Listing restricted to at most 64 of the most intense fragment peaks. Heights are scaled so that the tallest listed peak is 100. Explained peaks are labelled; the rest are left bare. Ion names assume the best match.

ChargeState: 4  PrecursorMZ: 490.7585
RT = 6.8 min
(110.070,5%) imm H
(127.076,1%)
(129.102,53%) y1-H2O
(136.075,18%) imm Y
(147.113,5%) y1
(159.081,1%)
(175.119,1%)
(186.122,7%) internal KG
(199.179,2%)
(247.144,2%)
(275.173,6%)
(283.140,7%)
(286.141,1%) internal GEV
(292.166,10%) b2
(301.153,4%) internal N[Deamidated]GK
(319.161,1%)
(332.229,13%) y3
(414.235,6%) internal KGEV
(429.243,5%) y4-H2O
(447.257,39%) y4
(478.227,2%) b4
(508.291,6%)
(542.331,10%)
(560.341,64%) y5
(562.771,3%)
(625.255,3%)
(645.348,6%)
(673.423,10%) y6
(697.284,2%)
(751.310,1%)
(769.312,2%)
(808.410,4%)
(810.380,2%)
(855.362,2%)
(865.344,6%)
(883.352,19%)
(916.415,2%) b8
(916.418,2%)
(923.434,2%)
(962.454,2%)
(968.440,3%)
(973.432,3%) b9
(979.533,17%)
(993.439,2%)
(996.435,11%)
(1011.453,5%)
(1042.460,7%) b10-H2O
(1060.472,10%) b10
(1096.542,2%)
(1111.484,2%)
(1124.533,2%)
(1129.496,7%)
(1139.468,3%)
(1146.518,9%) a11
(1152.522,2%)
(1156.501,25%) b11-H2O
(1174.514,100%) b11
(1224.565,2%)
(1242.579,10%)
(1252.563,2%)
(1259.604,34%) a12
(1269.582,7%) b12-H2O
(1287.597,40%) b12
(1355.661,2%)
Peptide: YKGEVSHDGSNLIIN[Deamidated]GKK
Certainty: probable, 90%
Mods: deamidation on N15
Chemical formula: C85H138N24O29
Calculated mass: 1959.0062 Da
Mass error: -0.6 ppm
Matched intensity: 74%
Bonds covered: 11 of 17
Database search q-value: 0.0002
Observed mass: 1959.005 Da
Order not fixed by the main ion series: Y1-K2, G3-E4, V5-D8, G16-K17

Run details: Proteins were cut into peptides with trypsin.